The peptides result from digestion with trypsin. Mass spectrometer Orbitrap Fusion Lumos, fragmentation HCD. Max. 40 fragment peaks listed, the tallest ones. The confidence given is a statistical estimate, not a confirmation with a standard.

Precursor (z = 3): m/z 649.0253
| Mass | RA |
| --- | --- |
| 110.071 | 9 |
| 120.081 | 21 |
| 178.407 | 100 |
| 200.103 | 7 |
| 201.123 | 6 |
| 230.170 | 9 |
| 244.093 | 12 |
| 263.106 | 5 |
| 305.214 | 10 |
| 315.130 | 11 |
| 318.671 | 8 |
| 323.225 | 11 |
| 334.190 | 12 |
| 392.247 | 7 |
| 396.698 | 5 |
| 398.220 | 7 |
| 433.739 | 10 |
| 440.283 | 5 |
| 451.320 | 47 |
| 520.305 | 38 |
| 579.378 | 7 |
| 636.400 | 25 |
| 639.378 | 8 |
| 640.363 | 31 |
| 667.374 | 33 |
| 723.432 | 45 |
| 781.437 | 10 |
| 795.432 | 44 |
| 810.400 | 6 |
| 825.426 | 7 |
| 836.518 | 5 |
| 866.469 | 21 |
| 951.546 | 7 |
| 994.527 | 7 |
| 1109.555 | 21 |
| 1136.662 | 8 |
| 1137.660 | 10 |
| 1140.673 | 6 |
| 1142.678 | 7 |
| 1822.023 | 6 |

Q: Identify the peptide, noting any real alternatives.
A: [TMTpro]-GTGFQAQDISGQK[TMTpro]
Conf.: near certain

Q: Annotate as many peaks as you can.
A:
mz,ion
451.320,y_1
723.432,y_4
795.432,b_5
520.305,b_3
667.374,b_4
636.400,y_3
120.081,imm F
866.469,b_6
1109.555,b_8
244.093,internal QD
315.130,internal AQD
305.214,cleaved tag
639.378,a_4
579.378,y_2
951.546,y_6
200.103,internal QA
994.527,b_7
201.123,internal IS
836.518,y_5

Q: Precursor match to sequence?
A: Against the calculated m/z of 649.0260, the error is -1.1 ppm.

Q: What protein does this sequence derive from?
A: E3 SUMO-protein ligase RanBP2 (RANBP2, P49792), residues 1919 to 1931.

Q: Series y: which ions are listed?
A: y1, y2, y3, y4, y5 and y6.

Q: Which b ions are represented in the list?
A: b3, b4, b5, b6, b7 and b8.